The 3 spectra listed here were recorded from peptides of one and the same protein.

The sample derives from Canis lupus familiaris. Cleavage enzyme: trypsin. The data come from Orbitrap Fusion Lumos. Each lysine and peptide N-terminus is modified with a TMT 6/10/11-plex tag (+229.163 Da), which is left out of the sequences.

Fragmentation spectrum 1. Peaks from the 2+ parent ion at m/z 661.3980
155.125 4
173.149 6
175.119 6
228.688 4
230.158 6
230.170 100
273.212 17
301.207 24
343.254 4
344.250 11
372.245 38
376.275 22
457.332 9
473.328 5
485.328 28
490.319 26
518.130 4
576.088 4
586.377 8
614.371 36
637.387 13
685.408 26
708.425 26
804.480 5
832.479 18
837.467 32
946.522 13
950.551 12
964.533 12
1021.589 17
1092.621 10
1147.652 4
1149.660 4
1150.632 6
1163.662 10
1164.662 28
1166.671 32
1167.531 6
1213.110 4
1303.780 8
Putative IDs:
1. AAIEAFNK [99%]
Identified fragments:
- 230.170: intact tag
- 273.212: a1
- 301.207: b1
- 344.250: a2
- 372.245: b2
- 376.275: y1
- 457.332: a3
- 485.328: b3
- 490.319: y2
- 586.377: a4
- 614.371: b4
- 637.387: y3
- 685.408: b5
- 708.425: y4
- 804.480: a6
- 832.479: b6
- 837.467: y5
- 946.522: b7
- 950.551: y6
- 1021.589: y7

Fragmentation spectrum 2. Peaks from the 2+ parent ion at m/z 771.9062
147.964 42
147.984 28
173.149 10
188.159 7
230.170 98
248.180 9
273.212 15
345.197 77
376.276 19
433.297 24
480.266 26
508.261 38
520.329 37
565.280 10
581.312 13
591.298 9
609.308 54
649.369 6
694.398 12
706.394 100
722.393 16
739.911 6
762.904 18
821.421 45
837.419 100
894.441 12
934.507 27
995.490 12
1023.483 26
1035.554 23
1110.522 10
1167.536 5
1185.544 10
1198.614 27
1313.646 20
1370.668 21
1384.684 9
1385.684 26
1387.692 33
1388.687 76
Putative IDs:
1. DYTLDGESGK [99%]
Identified fragments:
- 230.170: intact tag
- 345.197: b1
- 376.276: y1
- 433.297: y2
- 480.266: a2
- 508.261: b2
- 520.329: y3
- 581.312: a3
- 591.298: b3-H2O
- 609.308: b3
- 649.369: y4
- 694.398: a4
- 706.394: y5
- 722.393: b4
- 762.904: precursor-H2O++
- 821.421: y6
- 837.419: b5
- 894.441: b6
- 934.507: y7
- 995.490: a7
- 1023.483: b7
- 1035.554: y8
- 1110.522: b8
- 1167.536: b9
- 1198.614: y9

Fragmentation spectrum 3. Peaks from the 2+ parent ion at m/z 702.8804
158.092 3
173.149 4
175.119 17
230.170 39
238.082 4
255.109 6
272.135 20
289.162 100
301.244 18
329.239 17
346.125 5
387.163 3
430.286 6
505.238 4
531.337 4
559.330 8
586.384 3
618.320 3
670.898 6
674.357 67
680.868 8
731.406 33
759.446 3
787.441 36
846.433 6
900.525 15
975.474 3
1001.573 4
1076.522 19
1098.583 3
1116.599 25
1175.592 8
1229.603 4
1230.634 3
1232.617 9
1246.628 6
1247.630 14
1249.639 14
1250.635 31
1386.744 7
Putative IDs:
1. VTEDLLTDNR [99%]
Identified fragments:
- 158.092: y1-NH3
- 175.119: y1
- 230.170: intact tag
- 272.135: y2-NH3
- 289.162: y2
- 301.244: a1
- 329.239: b1
- 346.125: int(TED)
- 387.163: y3-NH3
- 430.286: b2
- 505.238: y4
- 531.337: a3
- 559.330: b3
- 618.320: y5
- 674.357: b4
- 731.406: y6
- 759.446: a5
- 787.441: b5
- 846.433: y7
- 900.525: b6
- 975.474: y8
- 1001.573: b7
- 1076.522: y9
- 1098.583: b8-H2O
- 1116.599: b8
- 1230.634: b9

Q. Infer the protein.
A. Signal recognition particle subunit SRP68 (SRP68, Q00004).

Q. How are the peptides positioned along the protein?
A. VTEDLLTDNR (110-119), AAIEAFNK (203-210), DYTLDGESGK (360-369).

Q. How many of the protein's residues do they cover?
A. 28 out of 622 residues (5%).